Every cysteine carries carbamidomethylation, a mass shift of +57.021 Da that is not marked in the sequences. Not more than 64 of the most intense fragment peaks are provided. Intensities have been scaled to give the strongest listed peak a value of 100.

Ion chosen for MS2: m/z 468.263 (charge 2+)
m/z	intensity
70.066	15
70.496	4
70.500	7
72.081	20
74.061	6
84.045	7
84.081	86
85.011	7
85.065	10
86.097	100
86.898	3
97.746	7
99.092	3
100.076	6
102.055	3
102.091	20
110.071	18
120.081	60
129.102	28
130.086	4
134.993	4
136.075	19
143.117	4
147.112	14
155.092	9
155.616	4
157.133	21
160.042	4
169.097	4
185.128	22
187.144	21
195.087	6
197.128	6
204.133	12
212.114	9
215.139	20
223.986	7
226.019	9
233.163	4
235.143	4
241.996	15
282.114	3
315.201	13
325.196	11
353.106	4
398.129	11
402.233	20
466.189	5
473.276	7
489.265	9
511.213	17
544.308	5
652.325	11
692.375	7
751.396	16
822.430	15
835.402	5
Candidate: IAVYSPTGK
Posterior probability: 99%
Modifications: none
Elemental formula: C43H70N10O13
Calculated monoisotopic mass: 934.5124 Da
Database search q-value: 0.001
Order not shown by the fragments: P6-T7
Peak annotations:
70.066	15	immonium P
70.496	4	?
70.500	7	?
72.081	20	immonium V
74.061	6	immonium T
84.045	7	?
84.081	86	immonium K-NH3
85.011	7	?
85.065	10	?
86.097	100	immonium L/I
86.898	3	?
97.746	7	?
99.092	3	?
100.076	6	?
102.055	3	?
102.091	20	?
110.071	18	?
120.081	60	?
129.102	28	y1-H2O
130.086	4	y1-NH3
134.993	4	?
136.075	19	immonium Y
143.117	4	?
147.112	14	y1
155.092	9	?
155.616	4	?
157.133	21	a2
160.042	4	?
169.097	4	?
185.128	22	b2
187.144	21	?
195.087	6	?
197.128	6	?
204.133	12	y2
212.114	9	?
215.139	20	?
223.986	7	?
226.019	9	?
233.163	4	?
235.143	4	?
241.996	15	?
282.114	3	?
315.201	13	?
325.196	11	?
353.106	4	?
398.129	11	?
402.233	20	y4
466.189	5	?
473.276	7	?
489.265	9	y5
511.213	17	?
544.308	5	?
652.325	11	y6
692.375	7	?
751.396	16	y7
822.430	15	y8
835.402	5	?

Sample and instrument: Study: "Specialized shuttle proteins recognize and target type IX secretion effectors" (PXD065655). Species sampled: Flavobacterium johnsoniae. The sample: strain: CJ1827 (streptomycin-resistant derivative of ATCC 17061); material: cell lysate; medium: Casitone Yeast Extract (CYE); extract: anti-GFP co-immunoprecipitation after DSSO cross-linking. For digestion, trypsin was used. The mass spectrometer was Q Exactive Plus. The peak lists were processed by MaxQuant, which moves fragments of known charge to their 1+ m/z.